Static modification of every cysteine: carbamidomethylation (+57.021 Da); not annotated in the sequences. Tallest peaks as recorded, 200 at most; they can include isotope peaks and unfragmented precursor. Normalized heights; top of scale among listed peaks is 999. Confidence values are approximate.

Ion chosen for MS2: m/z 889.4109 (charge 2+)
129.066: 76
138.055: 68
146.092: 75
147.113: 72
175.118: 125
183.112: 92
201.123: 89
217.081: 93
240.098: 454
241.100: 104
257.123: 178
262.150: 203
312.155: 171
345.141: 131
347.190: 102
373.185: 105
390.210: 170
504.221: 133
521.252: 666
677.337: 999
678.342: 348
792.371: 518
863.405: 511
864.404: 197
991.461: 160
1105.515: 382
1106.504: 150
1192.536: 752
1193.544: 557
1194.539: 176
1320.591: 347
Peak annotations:
m/z 175.118: y1 +R
m/z 262.150: y2 +S
m/z 390.210: y3 +Q
m/z 521.252: y4 +M
m/z 677.337: y6 +GV
m/z 792.371: y7 +D
m/z 863.405: y8 +A
m/z 991.461: y9 +Q
m/z 1105.515: y10 +N
m/z 1192.536: y11 +S
m/z 1320.591: y12 +Q
m/z 201.123: b2 +LS
m/z 373.185: y3-NH3
m/z 504.221: y4-NH3
m/z 183.112: b2-H2O
m/z 312.155: b3-H2O
m/z 217.081: internal SE
m/z 257.123: internal QQ
m/z 345.141: internal SEQ
m/z 678.342: y6 isotope
m/z 864.404: y8 isotope
m/z 1193.544: y11 isotope
m/z 1194.539: y11 2nd isotope
Plausible peptides:
* LSEQQSNQADGVMQSR, high, 99%
Modified residues: none | Molecular formula: C69H116N24O29S | Share of listed intensity explained: 87% | Cleavages seen: 12 of 15 | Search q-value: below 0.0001 | Measured neutral mass: 1776.807 Da | Order not shown by the fragments: L1-S2, E3-Q4, G11-V12

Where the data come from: Sample source (organism): Glycine max. Recorded for this sample: material: leaf; setting: growth chamber, vermiculite; time: 28 days after planting. Protein digestion was performed with trypsin. Note that the instrument was Q Exactive HF.